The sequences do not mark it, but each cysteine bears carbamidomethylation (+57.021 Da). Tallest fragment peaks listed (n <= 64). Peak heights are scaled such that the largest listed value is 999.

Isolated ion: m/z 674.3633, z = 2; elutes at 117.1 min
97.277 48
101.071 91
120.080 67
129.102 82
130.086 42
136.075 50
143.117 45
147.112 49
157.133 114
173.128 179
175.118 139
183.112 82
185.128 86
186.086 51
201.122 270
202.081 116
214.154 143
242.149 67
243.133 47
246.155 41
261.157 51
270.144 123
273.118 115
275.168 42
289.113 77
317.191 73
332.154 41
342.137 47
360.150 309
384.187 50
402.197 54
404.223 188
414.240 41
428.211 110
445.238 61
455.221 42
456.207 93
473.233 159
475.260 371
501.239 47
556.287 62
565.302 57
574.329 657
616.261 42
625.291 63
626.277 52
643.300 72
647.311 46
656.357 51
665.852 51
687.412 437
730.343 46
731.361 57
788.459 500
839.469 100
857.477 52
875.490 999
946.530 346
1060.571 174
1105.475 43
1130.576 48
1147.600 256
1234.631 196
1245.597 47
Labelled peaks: y1 +R at 175.118; y2 +A at 246.155; y3 +A at 317.191; y4 +S at 404.223; y5 +A at 475.260; y6 +V at 574.329; y7 +I at 687.412; y8 +T at 788.459; y9 +S at 875.490; y10 +A at 946.530; y11 +N at 1060.571; y12 +S at 1147.600; y13 +S at 1234.631; b2 +IS at 201.122; b4 +SN at 402.197; b5 +A at 473.233; y9-H2O at 857.477; y12-NH3 at 1130.576; y12-H2O^2+ at 565.302; b2-H2O at 183.112; b3-H2O at 270.144; b4-H2O at 384.187; b5-H2O at 455.221; b5-NH3 at 456.207; b7-H2O at 643.300; a2 at 173.128; a5 at 445.238; parent-NH3^2+ at 665.852; internal-NA at 186.086; internal-SN at 202.081; internal-SNA at 273.118; internal-SSN at 289.113; internal-SSNA at 360.150
Putative peptide: ISSNASTIVASAAR (very strong, 99%)
PTMs: none
Elemental formula: C55H98N18O21
Calculated monoisotopic mass: 1346.7154 Da
Precursor error: -2.5 ppm
Bonds covered: 13 of 13
Neutral mass: 1346.712 Da
Stretches of unproven order: none

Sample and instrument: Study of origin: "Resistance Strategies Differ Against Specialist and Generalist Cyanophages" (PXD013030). Sample conditions: organism: Synechococcus; treatment: cyanophage infection. The digestion used trypsin. Peptides were fragmented with HCD and the spectra were recorded on Q Exactive.